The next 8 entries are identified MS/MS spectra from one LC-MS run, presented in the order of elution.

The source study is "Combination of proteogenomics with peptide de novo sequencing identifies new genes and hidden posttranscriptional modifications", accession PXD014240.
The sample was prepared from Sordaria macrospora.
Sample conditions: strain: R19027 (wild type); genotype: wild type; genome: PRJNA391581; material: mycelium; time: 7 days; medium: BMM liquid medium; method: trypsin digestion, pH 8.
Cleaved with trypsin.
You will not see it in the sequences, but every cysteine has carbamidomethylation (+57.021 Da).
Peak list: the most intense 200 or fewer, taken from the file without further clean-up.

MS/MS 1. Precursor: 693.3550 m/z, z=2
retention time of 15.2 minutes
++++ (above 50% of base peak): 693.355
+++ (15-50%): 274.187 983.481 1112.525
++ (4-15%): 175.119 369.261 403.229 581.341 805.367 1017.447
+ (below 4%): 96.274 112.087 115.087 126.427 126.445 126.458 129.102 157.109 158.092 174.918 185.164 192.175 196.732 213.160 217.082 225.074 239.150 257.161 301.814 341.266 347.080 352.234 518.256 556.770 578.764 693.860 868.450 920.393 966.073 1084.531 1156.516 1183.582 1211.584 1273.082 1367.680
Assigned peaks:
112.087: imm(R-17)
157.109: y1-18
158.092: y1-17
175.119: y1
185.164: a2
213.160: b2
217.082: internal-SE
257.161: y2-17
274.187: y2
341.266: a3
352.234: b3-17
369.261: b3
403.229: y3
518.256: y4
578.764: y10-17(2+)
581.341: b5
693.355: prec(2+)
693.860: prec(2+)+i
805.367: y7
868.450: b8
920.393: y8
983.481: b9
1017.447: y9
1084.531: a10
1112.525: b10
1156.516: y10-17
1211.584: b11
Candidate: IVRPDASEDEVR (confidence 0.99)
Molecular formula: C57H96N18O22
Intensity explained: 94%
Protein: t-SNARE coiled-coil homology domain-containing protein (SMACR_07391, A0A8S8ZL40)
Measured neutral mass: 1384.695 Da

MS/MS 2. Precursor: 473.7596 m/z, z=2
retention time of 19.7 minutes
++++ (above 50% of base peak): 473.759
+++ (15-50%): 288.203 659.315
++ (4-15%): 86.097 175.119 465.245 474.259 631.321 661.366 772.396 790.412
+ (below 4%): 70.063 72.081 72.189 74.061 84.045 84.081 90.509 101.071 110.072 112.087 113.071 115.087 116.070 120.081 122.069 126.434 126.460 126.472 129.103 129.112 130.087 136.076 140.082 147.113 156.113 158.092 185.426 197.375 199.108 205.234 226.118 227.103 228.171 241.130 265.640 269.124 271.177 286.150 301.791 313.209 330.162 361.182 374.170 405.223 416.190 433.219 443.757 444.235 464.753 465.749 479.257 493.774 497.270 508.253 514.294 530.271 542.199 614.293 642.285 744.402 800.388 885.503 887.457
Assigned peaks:
70.063: imm(P)
84.045: imm(E-18)
86.097: imm(L/I)
112.087: imm(R-17)
120.081: imm(F)
129.112: a1
158.092: y1-17
175.119: y1
199.108: internal-PE-28
227.103: internal-PE
265.640: b4(2+)
269.124: b2-17
271.177: y2-17
286.150: b2
288.203: y2
330.162: b5(2+)
374.170: internal-EFP
405.223: a3
416.190: b3-17
433.219: b3
464.753: prec-18(2+)
465.245: prec-17(2+)
465.749: prec-17(2+)+i
473.759: prec(2+)
474.259: prec(2+)+i
497.270: y4-17
514.294: y4
530.271: b4
631.321: a5
642.285: b5-17
659.315: b5
661.366: y5
744.402: a6
772.396: b6
790.412: y6
Candidate: REFPELR (confidence 0.99)
Molecular formula: C42H67N13O12
Intensity explained: 89%
Protein: Uncharacterized protein (SMACR_00644, A0A8S9A0J7)
Measured neutral mass: 945.505 Da

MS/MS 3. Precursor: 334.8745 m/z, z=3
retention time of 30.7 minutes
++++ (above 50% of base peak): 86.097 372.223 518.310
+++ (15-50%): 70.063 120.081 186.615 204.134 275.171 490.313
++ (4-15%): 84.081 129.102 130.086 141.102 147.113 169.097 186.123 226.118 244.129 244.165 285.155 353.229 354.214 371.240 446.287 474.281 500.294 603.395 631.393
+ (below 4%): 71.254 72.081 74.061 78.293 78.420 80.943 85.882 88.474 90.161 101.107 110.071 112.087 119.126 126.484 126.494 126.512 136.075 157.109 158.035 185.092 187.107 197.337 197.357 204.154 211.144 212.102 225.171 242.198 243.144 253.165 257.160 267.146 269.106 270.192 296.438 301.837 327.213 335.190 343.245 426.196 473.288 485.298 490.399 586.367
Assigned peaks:
74.061: y1(2+)
84.081: imm(K-17)
86.097: imm(L/I)
101.107: imm(K)
112.087: imm(R-17)
120.081: imm(F)
129.102: y1-18
130.086: y1-17
141.102: internal-PA-28
147.113: y1
169.097: internal-PA
186.123: b3(2+)
186.615: y4(2+)
187.107: y2-17
204.134: y2
211.144: internal-LP
226.118: internal-PAG
242.198: a2
253.165: b2-17
257.160: y3-18
270.192: b2
275.171: y3
343.245: a3
353.229: b3-18
354.214: b3-17
371.240: b3
372.223: y4
490.313: a4
500.294: b4-18
518.310: b4
603.395: a5
631.393: b5
Candidate: RLTFLPAGK (confidence 0.99)
Molecular formula: C47H79N13O11
Intensity explained: 85%
Protein: Autophagy-related protein 3 (SMACR_05399, A0A8S8ZMV5)
Measured neutral mass: 1001.602 Da

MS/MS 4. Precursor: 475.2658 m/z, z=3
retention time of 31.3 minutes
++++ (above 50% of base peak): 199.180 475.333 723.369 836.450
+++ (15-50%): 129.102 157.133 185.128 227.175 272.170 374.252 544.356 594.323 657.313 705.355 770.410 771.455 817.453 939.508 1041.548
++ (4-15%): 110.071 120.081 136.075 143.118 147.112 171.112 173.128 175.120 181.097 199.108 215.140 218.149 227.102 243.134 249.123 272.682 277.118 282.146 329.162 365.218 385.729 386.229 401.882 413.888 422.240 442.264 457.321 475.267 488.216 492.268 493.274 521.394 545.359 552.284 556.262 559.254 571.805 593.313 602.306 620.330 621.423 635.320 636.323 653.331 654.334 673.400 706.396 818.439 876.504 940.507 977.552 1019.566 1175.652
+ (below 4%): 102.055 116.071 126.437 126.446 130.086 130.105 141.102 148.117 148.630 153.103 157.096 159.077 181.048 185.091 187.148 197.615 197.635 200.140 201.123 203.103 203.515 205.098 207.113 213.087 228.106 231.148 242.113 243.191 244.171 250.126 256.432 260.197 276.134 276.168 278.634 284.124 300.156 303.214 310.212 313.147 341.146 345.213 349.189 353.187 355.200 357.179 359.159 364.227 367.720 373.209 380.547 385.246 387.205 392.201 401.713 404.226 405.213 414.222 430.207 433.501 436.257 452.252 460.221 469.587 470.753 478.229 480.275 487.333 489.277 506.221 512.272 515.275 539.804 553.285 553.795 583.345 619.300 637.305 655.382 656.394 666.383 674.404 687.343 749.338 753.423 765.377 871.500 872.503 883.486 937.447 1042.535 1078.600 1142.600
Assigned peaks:
110.071: imm(H)
157.133: a2
175.120: y1
185.128: b2
272.170: y2
278.634: y4(2+)
329.162: y5(2+)
365.218: b4-18
392.201: y3-17
413.888: y11(3+)
414.222: y11(3+)+i
469.587: prec-17(3+)
470.753: y8(2+)
492.268: y4-64
512.272: y9-18(2+)
539.804: y10-64(2+)
556.262: y4
571.805: y10(2+)
593.313: y5-64
620.330: y11(2+)
657.313: y5
706.396: y6-64
770.410: y6
876.504: y8-64
883.486: y7
977.552: y9-64
1041.548: y9
1078.600: y10-64
1142.600: y10
1175.652: y11-64
Candidate: LAPTTGLITM(+15.99)HPR (confidence 0.90) or KFEFTPEGIAKR isolated at M+1 (confidence 0.05)
Molecular formula: C62H106N18O18S
Intensity explained: 23%
Protein: ABC transporter domain-containing protein (SMACR_00638, A0A8S8ZE05)
Measured neutral mass: 1422.776 Da
Another precursor seems to contribute: ILETAGFAK (2+), giving y1 147.112, y2 218.149, b2 227.175, y4 422.240, y5 493.274, y6 594.323, y7 723.369, y8 836.450

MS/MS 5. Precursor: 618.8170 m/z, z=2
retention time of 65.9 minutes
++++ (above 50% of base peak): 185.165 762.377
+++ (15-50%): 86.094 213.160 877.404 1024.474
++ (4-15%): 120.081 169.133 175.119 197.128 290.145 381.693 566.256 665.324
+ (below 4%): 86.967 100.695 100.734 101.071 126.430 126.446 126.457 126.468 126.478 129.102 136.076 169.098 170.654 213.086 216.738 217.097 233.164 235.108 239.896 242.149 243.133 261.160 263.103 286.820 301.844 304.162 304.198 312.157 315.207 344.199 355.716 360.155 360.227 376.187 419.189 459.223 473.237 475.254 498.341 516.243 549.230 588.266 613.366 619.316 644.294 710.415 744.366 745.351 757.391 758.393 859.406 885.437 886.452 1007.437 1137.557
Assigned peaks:
86.094: imm(L/I)
120.081: imm(F)
169.133: internal-PV-28
175.119: y1
185.165: a2
197.128: internal-PV
213.086: internal-DP
213.160: b2
233.164: internal-LF-28
235.108: internal-FD-28
261.160: internal-LF
263.103: internal-FD
290.145: y2
312.157: internal-DPV
344.199: internal-PVF
360.155: internal-FDP
360.227: b3
376.187: internal-LFD
381.693: y6(2+)
419.189: y3
459.223: internal-FDPV
473.237: internal-LFDP
475.254: b4
549.230: y4-17
566.256: y4
588.266: internal-PVFED
665.324: y5
744.366: y6-18
745.351: y6-17
762.377: y6
877.404: y7
1007.437: y8-17
1024.474: y8
1137.557: y9
Candidate: VLFDPVFEDR (confidence 0.99)
Molecular formula: C58H85N13O17
Intensity explained: 94%
Protein: Metallo-beta-lactamase domain-containing protein (SMACR_12092, A0A8S9A3D8)
Measured neutral mass: 1235.619 Da

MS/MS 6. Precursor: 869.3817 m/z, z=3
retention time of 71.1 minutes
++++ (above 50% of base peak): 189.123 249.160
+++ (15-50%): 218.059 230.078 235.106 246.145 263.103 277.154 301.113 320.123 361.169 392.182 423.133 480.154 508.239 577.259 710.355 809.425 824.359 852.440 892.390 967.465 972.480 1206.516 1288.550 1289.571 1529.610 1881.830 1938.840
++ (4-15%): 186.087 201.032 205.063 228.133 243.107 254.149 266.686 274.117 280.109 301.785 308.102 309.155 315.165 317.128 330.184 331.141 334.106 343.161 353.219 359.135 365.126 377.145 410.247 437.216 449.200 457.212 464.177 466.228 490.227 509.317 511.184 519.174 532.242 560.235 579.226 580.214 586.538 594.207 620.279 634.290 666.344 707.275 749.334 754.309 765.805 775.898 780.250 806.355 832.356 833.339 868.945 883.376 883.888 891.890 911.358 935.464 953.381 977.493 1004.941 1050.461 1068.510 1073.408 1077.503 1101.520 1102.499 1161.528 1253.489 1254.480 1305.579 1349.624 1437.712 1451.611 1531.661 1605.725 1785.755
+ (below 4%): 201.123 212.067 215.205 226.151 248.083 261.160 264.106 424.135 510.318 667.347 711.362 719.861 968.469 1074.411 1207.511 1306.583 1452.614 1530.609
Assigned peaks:
189.123: y2
228.133: y3-18
230.078: internal-DGG
243.107: internal-GQG
246.145: y3
249.160: a2
254.149: internal-PGV
277.154: b2
301.113: internal-DGQ
317.128: internal-VGC
320.123: internal-FDG
334.106: internal-GM(+15.99)E
343.161: y4-18
353.219: internal-PGVV
361.169: y4
365.126: internal-GCF
377.145: internal-FDGG
392.182: b3
410.247: internal-RPGV
423.133: internal-CFD
424.135: internal-CFD+i
449.200: b4
457.212: internal-GQDR
464.177: internal-YGQD
480.154: internal-GCFD
490.227: y5-18
508.239: y5
560.235: b5-17
577.259: b5
634.290: b6
707.275: y7-18
806.355: y8-18
824.359: y8
833.339: b15-18(2+)
883.376: b16-17(2+)
891.890: b16(2+)
1073.408: b9
1074.411: b9+i
1077.503: y11
1529.610: b13
1530.609: b13+i
1881.830: b17
1938.840: b18
Candidate: YLDGQGM(+15.99)EYGQDRPGVVGCFDGGL (confidence 0.99)
Molecular formula: C111H164N30O39S2
Intensity explained: 50%
Protein: DUF7907 domain-containing protein (SMACR_09233, A0A8S8ZDT7)
Measured neutral mass: 2605.123 Da

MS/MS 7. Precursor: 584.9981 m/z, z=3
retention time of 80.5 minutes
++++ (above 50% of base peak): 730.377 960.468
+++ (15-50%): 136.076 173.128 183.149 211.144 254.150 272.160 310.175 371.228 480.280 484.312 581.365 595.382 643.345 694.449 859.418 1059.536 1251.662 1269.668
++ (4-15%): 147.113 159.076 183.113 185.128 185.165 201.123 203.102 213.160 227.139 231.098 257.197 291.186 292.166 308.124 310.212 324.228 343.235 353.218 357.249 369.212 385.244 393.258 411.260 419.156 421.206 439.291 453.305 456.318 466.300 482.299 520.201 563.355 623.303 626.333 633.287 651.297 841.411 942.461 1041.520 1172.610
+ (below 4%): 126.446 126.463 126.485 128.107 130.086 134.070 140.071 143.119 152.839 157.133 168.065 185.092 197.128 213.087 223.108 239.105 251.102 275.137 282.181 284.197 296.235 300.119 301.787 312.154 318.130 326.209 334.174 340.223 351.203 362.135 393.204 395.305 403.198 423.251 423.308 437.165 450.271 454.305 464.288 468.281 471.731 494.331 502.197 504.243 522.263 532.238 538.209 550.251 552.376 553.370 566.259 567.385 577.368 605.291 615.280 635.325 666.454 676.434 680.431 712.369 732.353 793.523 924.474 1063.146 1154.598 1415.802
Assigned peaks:
130.086: y1-17
136.076: imm(Y)
147.113: y1
157.133: internal-AL-28
159.076: internal-SA
173.128: a2
183.113: b2-18
183.149: internal-PL-28
185.128: internal-AL
185.165: internal-LV-28
197.128: internal-VP
201.123: b2
203.102: internal-TE-28
211.144: internal-PL
213.087: internal-TE-18
213.160: internal-LV
223.108: internal-SY-28
231.098: internal-TE
251.102: internal-SY
254.150: b3-18
272.160: b3
284.197: internal-ALV
292.166: y2-18
300.119: internal-TES-18
308.124: internal-SYG
310.175: y2
310.212: internal-LVP
318.130: internal-TES
334.174: internal-YGI
357.249: a4
371.228: internal-SALV
385.244: b4
411.260: internal-PLVT
421.206: y7-18(2+)
437.165: internal-ESYG
456.318: a5
466.300: b5-18
471.731: y8-18(2+)
480.280: y4
484.312: b5
553.370: a6
563.355: b6-18
581.365: b6
626.333: y11-18(2+)
643.345: y5
666.454: a7
676.434: b7-18
694.449: b7
712.369: y6-18
730.377: y6
793.523: b8
841.411: y7-18
859.418: y7
942.461: y8-18
960.468: y8
1041.520: y9-18
1059.536: y9
1154.598: y10-18
1172.610: y10
1251.662: y11-18
1269.668: y11
Candidate: ISALVPLVTESYGIYK (confidence 0.99)
Molecular formula: C83H133N17O24
Intensity explained: 81%
Protein: Cytoskeleton assembly control protein SLA2 (SMACR_05400, A0A8S8ZMF4)
Measured neutral mass: 1751.972 Da

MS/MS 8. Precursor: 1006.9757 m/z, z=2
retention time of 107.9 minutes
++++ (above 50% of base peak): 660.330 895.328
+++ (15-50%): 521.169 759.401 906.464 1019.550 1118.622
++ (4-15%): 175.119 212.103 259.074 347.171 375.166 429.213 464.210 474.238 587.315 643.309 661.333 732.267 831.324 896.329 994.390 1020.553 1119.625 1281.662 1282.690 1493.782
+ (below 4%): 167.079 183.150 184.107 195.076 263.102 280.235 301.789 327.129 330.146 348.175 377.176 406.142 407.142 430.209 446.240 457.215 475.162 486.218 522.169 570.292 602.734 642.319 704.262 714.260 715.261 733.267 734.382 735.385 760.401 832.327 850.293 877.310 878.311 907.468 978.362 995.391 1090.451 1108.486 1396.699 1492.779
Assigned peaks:
175.119: y1
184.107: internal-PN-28
195.076: b2-64
212.103: internal-PN
259.074: b2
263.102: internal-FD
327.129: internal-DPN
375.166: internal-PNY
377.176: y3
406.142: b3
407.142: b3+i
464.210: y4
474.238: internal-PNYV
486.218: internal-PVSSD
521.169: b4
522.169: b4+i
587.315: internal-PNYVL
642.319: y6-18
643.309: y6-17
660.330: y6
661.333: y6+i
714.260: b6-18
715.261: b6-18+i
732.267: b6
733.267: b6+i
734.382: internal-PNYVLF
735.385: internal-PNYVLF+i
759.401: y7
760.401: y7+i
831.324: b7-64
832.327: b7-64+i
877.310: b7-18
878.311: b7-18+i
895.328: b7
896.329: b7+i
906.464: y8
907.468: y8+i
994.390: b8
995.391: b8+i
1019.550: y9
1020.553: y9+i
1090.451: b9-17
1118.622: y10
1119.625: y10+i
1492.779: y13
1493.782: y13+i
Candidate: (-17.03)-QM(+15.99)FDPNYVLFVPVSSDR (confidence 0.99)
Molecular formula: C92H133N21O28S
Intensity explained: 91%
Protein: HECT-type E3 ubiquitin transferase (SMACR_06263, A0A8S8ZDN5)
Measured neutral mass: 2011.937 Da